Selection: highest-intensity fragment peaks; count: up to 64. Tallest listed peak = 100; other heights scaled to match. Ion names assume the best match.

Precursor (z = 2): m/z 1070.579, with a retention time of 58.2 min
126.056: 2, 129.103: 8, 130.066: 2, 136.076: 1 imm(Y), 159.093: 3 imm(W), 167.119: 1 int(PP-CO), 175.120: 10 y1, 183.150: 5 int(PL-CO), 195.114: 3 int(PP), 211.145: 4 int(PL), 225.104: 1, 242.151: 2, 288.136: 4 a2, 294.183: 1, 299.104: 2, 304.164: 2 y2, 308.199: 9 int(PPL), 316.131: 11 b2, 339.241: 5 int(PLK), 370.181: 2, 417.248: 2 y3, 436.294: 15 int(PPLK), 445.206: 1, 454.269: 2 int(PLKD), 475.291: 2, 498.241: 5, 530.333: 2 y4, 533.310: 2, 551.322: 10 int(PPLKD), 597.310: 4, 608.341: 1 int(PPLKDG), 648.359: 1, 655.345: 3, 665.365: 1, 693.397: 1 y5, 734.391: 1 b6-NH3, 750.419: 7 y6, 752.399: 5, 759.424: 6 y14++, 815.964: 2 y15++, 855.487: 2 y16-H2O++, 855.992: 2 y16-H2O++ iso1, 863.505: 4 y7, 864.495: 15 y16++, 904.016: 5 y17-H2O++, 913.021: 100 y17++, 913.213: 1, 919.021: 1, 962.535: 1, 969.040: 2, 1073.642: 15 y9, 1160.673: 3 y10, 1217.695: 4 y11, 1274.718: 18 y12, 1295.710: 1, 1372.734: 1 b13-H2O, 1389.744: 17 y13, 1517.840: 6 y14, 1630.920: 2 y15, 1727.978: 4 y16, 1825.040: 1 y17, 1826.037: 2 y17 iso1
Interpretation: WEPPLKDGGSPILGYIIER
Posterior probability: 99%
PTMs: none; Chemical formula: C100H154N24O28; Monoisotopic mass: 2139.1364 Da; Intensity explained: 86%; Source protein: Titin (TTN, Q8WZ42); Position in protein: 14239-14257; Species: Homo sapiens; Precursor neutral mass: 2139.143 Da

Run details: The sample was prepared from Homo sapiens. Conditions of this sample: clinical group: histologically normal; time: adult; material: heart; extract: basic reversed-phase peptide fractionation; method: basic reversed-phase fractionation, LTQ Orbitrap Velos; fraction: 17. The proteins underwent trypsin digestion. Fragment ions were generated by HCD.